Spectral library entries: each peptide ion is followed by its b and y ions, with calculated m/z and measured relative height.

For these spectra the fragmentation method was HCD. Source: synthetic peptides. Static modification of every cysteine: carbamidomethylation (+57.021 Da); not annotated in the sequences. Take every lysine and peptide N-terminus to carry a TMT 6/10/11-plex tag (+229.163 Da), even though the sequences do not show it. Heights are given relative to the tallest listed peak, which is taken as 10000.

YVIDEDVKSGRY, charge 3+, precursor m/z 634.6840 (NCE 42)
mz 1509.811 intensity 300 <y11+>
mz 1410.743 intensity 900 <y10+>
mz 1297.659 intensity 900 <y9+>
mz 1182.632 intensity 500 <y8+>
mz 1063.551 intensity 500 <b7+>
mz 1053.589 intensity 300 <y7+>
mz 964.482 intensity 3799 <b6+>
mz 938.562 intensity 1100 <y6+>
mz 849.456 intensity 800 <b5+>
mz 839.494 intensity 300 <y5+>
mz 782.935 intensity 600 <b10++>
mz 755.409 intensity 900 <y11++>
mz 754.424 intensity 200 <b9++>
mz 720.413 intensity 6099 <b4+>
mz 710.908 intensity 400 <b8++>
mz 705.875 intensity 500 <y10++>
mz 649.333 intensity 400 <y9++>
mz 605.386 intensity 2400 <b3+>
mz 591.819 intensity 1700 <y8++>
mz 527.298 intensity 600 <y7++>
mz 492.302 intensity 8101 <b2+>
mz 482.236 intensity 1200 <y4+>
mz 469.785 intensity 3701 <y6++>
mz 420.250 intensity 300 <y5++>
mz 395.204 intensity 700 <y3+>
mz 393.234 intensity 10000 <b1+>
mz 338.182 intensity 600 <y2+>
mz 182.081 intensity 400 <y1+>

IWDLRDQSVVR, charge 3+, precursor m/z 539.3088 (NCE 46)
mz 757.445 intensity 500 <b4+>
mz 721.404 intensity 200 <b10++>
mz 703.373 intensity 3401 <y6+>
mz 644.361 intensity 9199 <b3+>
mz 637.336 intensity 300 <y10++>
mz 622.335 intensity 600 <b8++>
mz 588.346 intensity 3899 <y5+>
mz 578.819 intensity 500 <b7++>
mz 544.296 intensity 100 <y9++>
mz 529.334 intensity 1700 <b2+>
mz 514.790 intensity 1000 <b6++>
mz 486.783 intensity 5898 <y8++>
mz 460.288 intensity 1700 <y4+>
mz 457.276 intensity 200 <b5++>
mz 430.241 intensity 400 <y7++>
mz 373.256 intensity 600 <y3+>
mz 343.254 intensity 5200 <b1+>
mz 274.187 intensity 1100 <y2+>
mz 175.119 intensity 10000 <y1+>

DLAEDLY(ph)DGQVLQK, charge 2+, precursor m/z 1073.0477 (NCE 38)
mz 1641.761 intensity 400 <b12+>
mz 1528.677 intensity 500 <b11+>
mz 1487.734 intensity 400 <y10+>
mz 1429.609 intensity 1300 <b10+>
mz 1372.708 intensity 700 <y9+>
mz 1301.550 intensity 600 <b9+>
mz 1259.623 intensity 500 <y8+>
mz 1244.529 intensity 2100 <b8+>
mz 1129.502 intensity 700 <b7+>
mz 1016.594 intensity 1300 <y7+>
mz 901.567 intensity 5298 <y6+>
mz 886.472 intensity 2400 <b6+>
mz 844.545 intensity 400 <y5+>
mz 773.388 intensity 9902 <b5+>
mz 716.487 intensity 2200 <y4+>
mz 658.361 intensity 3401 <b4+>
mz 617.418 intensity 5400 <y3+>
mz 529.318 intensity 4600 <b3+>
mz 504.334 intensity 5498 <y2+>
mz 458.281 intensity 5698 <b2+>
mz 376.276 intensity 8799 <y1+>
mz 345.197 intensity 10000 <b1+>

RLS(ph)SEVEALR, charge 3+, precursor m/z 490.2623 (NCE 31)
mz 803.426 intensity 3201 <y7+>
mz 716.394 intensity 1801 <y6+>
mz 591.292 intensity 2300 <b8++>
mz 587.351 intensity 7100 <y5+>
mz 555.773 intensity 2600 <b7++>
mz 499.355 intensity 400 <b2+>
mz 491.252 intensity 2100 <b6++>
mz 488.283 intensity 10000 <y4+>
mz 441.718 intensity 3000 <b5++>
mz 386.271 intensity 600 <b1+>
mz 377.197 intensity 300 <b4++>
mz 359.240 intensity 5898 <y3+>
mz 333.681 intensity 1000 <b3++>
mz 288.203 intensity 1100 <y2+>
mz 250.181 intensity 800 <b2++>
mz 193.639 intensity 4099 <b1++>
mz 175.119 intensity 9502 <y1+>

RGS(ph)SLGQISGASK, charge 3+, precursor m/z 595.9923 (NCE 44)
mz 791.482 intensity 1600 <y6+>
mz 678.398 intensity 10000 <y5+>
mz 591.366 intensity 6201 <y4+>
mz 534.345 intensity 3101 <y3+>
mz 498.247 intensity 2100 <b7++>
mz 463.308 intensity 7900 <y2+>
mz 443.293 intensity 500 <b2+>
mz 434.218 intensity 2000 <b6++>
mz 405.707 intensity 700 <b5++>
mz 386.271 intensity 1000 <b1+>
mz 376.276 intensity 5801 <y1+>
mz 349.165 intensity 400 <b4++>
mz 305.649 intensity 1500 <b3++>
mz 222.150 intensity 1200 <b2++>
mz 193.639 intensity 700 <b1++>

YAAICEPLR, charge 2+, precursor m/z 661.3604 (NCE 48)
mz 937.465 intensity 400 <b6+>
mz 929.487 intensity 400 <y8+>
mz 858.450 intensity 300 <y7+>
mz 808.422 intensity 800 <b5+>
mz 674.329 intensity 300 <y5+>
mz 648.392 intensity 2900 <b4+>
mz 535.308 intensity 10000 <b3+>
mz 514.298 intensity 300 <y4+>
mz 464.271 intensity 5898 <b2+>
mz 393.234 intensity 3899 <b1+>
mz 385.256 intensity 4800 <y3+>
mz 288.203 intensity 300 <y2+>
mz 175.119 intensity 7700 <y1+>

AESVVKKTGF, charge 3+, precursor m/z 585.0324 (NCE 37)
mz 1323.840 intensity 400 <y8+>
mz 1137.740 intensity 1801 <y6+>
mz 1072.677 intensity 400 <b6+>
mz 1038.671 intensity 2300 <y5+>
mz 726.945 intensity 10000 <y9++>
mz 715.419 intensity 6499 <b5+>
mz 681.413 intensity 5898 <y4+>
mz 662.424 intensity 9302 <y8++>
mz 618.908 intensity 2700 <y7++>
mz 616.350 intensity 8398 <b4+>
mz 569.373 intensity 4299 <y6++>
mz 536.842 intensity 3701 <b6++>
mz 519.839 intensity 3201 <y5++>
mz 517.282 intensity 6099 <b3+>
mz 430.250 intensity 7500 <b2+>
mz 301.207 intensity 5601 <b1+>
mz 223.108 intensity 400 <y2+>
mz 166.086 intensity 1000 <y1+>